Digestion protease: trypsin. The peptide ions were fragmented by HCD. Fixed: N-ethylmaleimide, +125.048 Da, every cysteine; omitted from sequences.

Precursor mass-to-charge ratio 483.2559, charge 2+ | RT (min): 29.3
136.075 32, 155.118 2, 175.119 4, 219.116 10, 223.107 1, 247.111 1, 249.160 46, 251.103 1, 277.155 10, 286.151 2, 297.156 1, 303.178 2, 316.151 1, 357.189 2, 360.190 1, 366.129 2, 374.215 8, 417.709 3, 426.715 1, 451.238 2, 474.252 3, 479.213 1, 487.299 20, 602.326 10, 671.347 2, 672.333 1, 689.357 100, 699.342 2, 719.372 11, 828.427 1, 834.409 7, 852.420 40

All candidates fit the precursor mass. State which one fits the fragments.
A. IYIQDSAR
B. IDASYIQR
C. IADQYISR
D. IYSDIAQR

IYSDIAQR, option D. Count the b and y ions that match: 5 for A, 4 for B, 3 for C and 10 for D.

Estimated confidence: almost certain
Peak annotations: {"136.075": "imm(Y)", "175.119": "y1", "223.107": "internal YS-CO", "249.160": "a2", "251.103": "internal YS", "277.155": "b2", "286.151": "y2-NH3", "303.178": "y2", "316.151": "internal SDI", "357.189": "y3-NH3", "366.129": "internal YSD", "374.215": "y3", "417.709": "y7-H2O²⁺", "426.715": "y7²⁺", "474.252": "parent-H2O²⁺", "479.213": "b4", "487.299": "y4", "602.326": "y5", "671.347": "y6-H2O", "672.333": "y6-NH3", "689.357": "y6", "834.409": "y7-H2O", "852.420": "y7"}